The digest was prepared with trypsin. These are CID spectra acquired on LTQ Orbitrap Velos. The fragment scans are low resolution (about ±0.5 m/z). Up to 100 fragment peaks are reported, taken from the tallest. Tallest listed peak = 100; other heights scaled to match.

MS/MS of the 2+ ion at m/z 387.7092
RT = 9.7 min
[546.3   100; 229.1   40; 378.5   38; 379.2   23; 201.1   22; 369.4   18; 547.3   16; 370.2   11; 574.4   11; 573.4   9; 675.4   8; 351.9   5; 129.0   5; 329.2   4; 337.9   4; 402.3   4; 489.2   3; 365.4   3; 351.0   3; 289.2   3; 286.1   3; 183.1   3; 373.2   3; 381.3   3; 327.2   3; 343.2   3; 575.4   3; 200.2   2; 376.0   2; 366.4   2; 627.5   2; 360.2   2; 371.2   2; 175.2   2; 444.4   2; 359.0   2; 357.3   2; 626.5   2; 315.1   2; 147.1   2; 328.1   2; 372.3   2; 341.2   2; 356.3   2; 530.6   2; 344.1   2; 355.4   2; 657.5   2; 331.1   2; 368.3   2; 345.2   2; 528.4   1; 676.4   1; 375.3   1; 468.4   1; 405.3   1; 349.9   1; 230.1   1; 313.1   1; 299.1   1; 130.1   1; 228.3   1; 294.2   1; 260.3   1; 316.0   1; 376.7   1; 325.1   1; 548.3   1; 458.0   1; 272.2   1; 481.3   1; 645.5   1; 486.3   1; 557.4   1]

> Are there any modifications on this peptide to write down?
No, there is none to report.

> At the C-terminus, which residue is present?
Residue: arginine (R).

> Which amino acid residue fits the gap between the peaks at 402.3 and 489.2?
The step is 86.9; serine (S) has residue mass 87.0 and matches it.

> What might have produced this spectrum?
#1 VEGSINR | 98%

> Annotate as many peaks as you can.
{"175.2": "y1", "201.1": "a2", "229.1": "b2", "286.1": "b3", "289.2": "y2", "373.2": "b4", "378.5": "precursor-H2O++", "402.3": "y3", "489.2": "y4", "546.3": "y5", "547.3": "y5 iso1", "675.4": "y6", "676.4": "y6 iso1"}

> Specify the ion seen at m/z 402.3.
m/z 402.3 is identified as y3, representing the last 3 residues (INR), charge 1+.

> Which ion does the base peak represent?
m/z 546.3 is labelled y5, which refers to the last 5 residues (GSINR), charge 1+.

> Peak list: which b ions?
b2, b3 and b4.

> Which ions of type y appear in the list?
y1, y2, y3, y4, y5 and y6.